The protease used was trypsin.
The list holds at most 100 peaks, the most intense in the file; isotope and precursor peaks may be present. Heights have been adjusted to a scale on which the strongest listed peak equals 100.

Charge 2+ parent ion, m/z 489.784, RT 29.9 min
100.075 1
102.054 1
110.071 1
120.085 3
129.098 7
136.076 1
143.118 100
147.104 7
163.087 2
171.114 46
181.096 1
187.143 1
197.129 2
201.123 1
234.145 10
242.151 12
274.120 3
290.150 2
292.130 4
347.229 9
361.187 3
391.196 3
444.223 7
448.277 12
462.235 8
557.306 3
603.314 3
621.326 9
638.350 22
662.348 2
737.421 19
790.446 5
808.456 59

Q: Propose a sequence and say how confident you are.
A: AVAVW[+3.9949]TLSK
Confidence in the match: 90%
Next best: none found

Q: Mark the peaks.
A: 143.118 a2, 171.114 b2, 201.123 int(LS), 234.145 y2, 242.151 b3, 274.120 int(W[+3.9949]T-18), 290.150 int(VW[+3.9949]), 292.130 int(W[+3.9949]T), 347.229 y3, 361.187 int(AVW[+3.9949]), 391.196 int(VW[+3.9949]T), 448.277 y4, 462.235 int(AVW[+3.9949]T), 621.326 y5-17, 638.350 y5, 737.421 y6, 790.446 y7-18, 808.456 y7

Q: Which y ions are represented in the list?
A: y2, y3, y4, y5, y6 and y7.

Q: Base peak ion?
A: The peak at m/z 143.118 comes from a2, that is, the first 2 residues (AV), charge 1+, minus CO.

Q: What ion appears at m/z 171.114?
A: mz=171.114; ion=b2; description=the first 2 residues (AV), charge 1+